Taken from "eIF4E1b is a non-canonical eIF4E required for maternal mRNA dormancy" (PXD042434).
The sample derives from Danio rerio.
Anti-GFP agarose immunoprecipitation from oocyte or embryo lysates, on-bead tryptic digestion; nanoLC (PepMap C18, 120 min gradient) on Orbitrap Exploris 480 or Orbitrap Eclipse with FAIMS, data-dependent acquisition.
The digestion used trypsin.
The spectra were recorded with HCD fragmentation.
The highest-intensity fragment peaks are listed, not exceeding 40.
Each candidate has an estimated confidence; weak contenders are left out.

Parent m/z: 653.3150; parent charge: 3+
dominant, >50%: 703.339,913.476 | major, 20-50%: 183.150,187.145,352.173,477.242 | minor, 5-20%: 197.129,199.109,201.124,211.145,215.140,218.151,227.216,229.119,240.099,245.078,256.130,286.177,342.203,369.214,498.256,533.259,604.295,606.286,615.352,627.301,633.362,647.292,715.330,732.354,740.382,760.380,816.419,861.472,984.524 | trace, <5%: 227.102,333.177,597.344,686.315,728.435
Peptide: [Delta:H(2)C(2)]-TQLEELEDELQAAEDAK
Estimated probability: 85%
Calculated mass: 1956.9164 Da | Intensity explained: 17% | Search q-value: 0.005 | Source protein: Myosin-11a isoform X1 (myh11a, A0A8M9QFE6) | Location: 1553-1569 | Stretches of unproven order: T1-Q2, E7-L10, A13-E14, A16-K17
Peak annotations:
201.12,y2-NH3
218.15,y2
256.13,b2
333.18,y3
369.21,b3
498.26,b4
533.26,y5
604.30,y6
627.30,b5
715.33,y7-NH3
732.35,y7
740.38,b6